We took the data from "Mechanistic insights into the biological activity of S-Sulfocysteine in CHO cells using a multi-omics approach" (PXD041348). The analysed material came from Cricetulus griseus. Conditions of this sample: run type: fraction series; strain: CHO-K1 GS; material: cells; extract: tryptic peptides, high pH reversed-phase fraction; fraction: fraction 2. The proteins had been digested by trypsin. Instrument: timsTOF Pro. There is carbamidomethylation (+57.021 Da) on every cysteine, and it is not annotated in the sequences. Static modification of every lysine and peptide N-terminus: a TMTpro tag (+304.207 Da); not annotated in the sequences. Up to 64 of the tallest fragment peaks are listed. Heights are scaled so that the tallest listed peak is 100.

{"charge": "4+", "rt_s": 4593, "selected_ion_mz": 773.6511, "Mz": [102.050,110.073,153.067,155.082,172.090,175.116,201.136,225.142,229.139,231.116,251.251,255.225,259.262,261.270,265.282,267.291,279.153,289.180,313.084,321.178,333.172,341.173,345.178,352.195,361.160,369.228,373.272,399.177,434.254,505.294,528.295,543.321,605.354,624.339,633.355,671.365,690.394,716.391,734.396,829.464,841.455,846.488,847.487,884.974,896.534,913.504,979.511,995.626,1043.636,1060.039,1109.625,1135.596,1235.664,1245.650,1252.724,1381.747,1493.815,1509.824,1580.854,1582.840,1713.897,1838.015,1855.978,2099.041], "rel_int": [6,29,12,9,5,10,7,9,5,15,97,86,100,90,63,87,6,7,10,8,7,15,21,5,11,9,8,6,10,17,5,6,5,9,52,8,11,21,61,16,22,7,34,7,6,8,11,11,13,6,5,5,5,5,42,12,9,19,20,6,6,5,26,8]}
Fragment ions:
ion	m/z
y1	175.116
y3-17	352.195
y3	369.228
b1	434.254
b2	505.294
a3	605.354
b3	633.355
b4-18	716.391
b4	734.396
b5-18	829.464
y12(2+)	841.455
b5	847.487
y13(2+)	884.974
y6	995.626
b7	1135.596
y8	1252.724
y9	1381.747
y10	1509.824
y11	1580.854
y14	1855.978
y16-18	2099.041
Suggested sequence: EAQTLQCTSSTAQEPCPPKPPR, 0.99
PTMs: only the fixed ones
Molecular formula: C118[13C]14H217N33[15N]4O43S2
Backbone bonds with an ion: 16 of 21
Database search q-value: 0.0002
Order not fixed by the main ion series: Q6-C7, P15-C16, P17-K19